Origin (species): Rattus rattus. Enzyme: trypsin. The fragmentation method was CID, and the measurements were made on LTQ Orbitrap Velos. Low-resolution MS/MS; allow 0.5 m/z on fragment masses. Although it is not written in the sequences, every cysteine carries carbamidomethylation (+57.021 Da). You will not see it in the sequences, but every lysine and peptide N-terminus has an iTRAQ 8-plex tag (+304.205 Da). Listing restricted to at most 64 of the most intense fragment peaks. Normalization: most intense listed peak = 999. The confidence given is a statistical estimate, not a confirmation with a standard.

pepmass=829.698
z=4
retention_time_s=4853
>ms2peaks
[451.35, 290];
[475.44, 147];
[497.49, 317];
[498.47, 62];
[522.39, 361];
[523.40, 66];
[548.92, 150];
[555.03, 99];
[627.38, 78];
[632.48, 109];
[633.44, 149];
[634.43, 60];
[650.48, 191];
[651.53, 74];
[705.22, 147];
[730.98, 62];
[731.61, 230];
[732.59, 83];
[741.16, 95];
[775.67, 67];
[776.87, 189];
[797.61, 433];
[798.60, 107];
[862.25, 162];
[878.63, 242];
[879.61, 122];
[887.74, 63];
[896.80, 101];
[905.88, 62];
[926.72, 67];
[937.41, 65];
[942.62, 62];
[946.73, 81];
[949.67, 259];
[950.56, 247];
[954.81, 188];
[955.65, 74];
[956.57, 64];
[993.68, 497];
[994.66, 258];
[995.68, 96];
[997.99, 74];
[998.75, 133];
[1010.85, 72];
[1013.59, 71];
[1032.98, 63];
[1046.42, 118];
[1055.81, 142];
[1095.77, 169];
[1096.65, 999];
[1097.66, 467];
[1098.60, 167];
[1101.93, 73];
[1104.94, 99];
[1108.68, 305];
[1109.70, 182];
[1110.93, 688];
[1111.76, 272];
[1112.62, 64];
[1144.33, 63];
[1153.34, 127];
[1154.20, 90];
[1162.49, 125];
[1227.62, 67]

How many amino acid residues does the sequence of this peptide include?
A total of 26 residues.

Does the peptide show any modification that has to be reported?
Yes. The peptide carries the following: oxidation on M7.

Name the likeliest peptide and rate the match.
VIDVFAM(+15.99)PQSGTGVSVEAVDPVFQAK
Estimated probability: 99%
Also possible: n/a

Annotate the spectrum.
451.35 -> y1 +K | 522.39 -> y2 +A | 650.48 -> y3 +Q | 797.61 -> y4 +F | 993.68 -> y6 +PV | 497.49 -> y6++ | 1108.68 -> y7 +D | 555.03 -> y7++ | 954.81 -> y16++ | 997.99 -> y17++ +S | 1110.93 -> y19++ +PQ | 632.48 -> b3 +VID | 731.61 -> b4 +V | 878.63 -> b5 +F | 949.67 -> b6 +A | 1096.65 -> b7 +M(+15.99) | 862.25 -> b14++ | 1104.94 -> b19++ | 1162.49 -> b20++ +D | 633.44 -> y3-NH3 | 1095.77 -> b19-H2O++ | 1153.34 -> b20-H2O++ | 523.40 -> y2 isotope | 634.43 -> y3-NH3 isotope | 651.53 -> y3 isotope | 732.59 -> b4 isotope | 798.60 -> y4 isotope | 994.66 -> y6 isotope | 1097.66 -> b7 isotope | 1109.70 -> y7 isotope

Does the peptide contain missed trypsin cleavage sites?
No missed cleavages.